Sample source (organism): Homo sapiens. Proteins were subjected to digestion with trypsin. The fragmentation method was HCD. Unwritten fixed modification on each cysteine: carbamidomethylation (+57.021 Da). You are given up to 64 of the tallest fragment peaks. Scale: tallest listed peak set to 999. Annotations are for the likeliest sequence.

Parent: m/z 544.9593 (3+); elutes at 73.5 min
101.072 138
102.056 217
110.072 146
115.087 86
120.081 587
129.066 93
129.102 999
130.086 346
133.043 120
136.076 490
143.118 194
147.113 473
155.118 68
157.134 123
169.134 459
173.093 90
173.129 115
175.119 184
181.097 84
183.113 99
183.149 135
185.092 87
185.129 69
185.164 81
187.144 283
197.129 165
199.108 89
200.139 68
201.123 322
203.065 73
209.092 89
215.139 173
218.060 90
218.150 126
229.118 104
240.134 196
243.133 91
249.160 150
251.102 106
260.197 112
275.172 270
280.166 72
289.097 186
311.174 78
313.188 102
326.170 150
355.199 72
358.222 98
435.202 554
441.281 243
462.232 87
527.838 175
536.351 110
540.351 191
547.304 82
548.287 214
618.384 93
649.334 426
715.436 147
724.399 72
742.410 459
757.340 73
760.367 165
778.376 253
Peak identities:
147.113 y1 +K
218.150 y2 +A
275.172 y3 +G
435.202 y4 +C
548.287 y5 +I
649.334 y6 +T
778.376 y7 +E
441.281 b4
540.351 b5 +V
742.410 b7 +SD
129.102 y1-H2O
130.086 y1-NH3
200.139 y2-H2O
201.123 y2-NH3
760.367 y7-H2O
240.134 b2-NH3
120.081 b2-H2O++
311.174 b3-NH3
724.399 b7-H2O
129.066 int GA
157.134 int AL-CO
185.129 int AL
187.144 int TI-CO
197.129 int TI-H2O
203.065 int SD
215.139 int TI
218.060 int CG
229.118 int DL
243.133 int LE
289.097 int CGA
313.188 int QAL
101.072 Imm-Q
102.056 Imm-E
133.043 Imm-C(cam)
Likeliest peptide: KQALVSDLETICGAK (firm)
PTMs: only the fixed ones; Chemical formula: C69H121N19O24S; Calculated mass: 1631.8553 Da; Explained intensity: 67%; From protein: Tripartite motif-containing protein 3 (TRIM3, O75382); Protein's organism: Homo sapiens; Measured neutral mass: 1631.856 Da; Order not shown by the fragments: K1-L4, S6-D7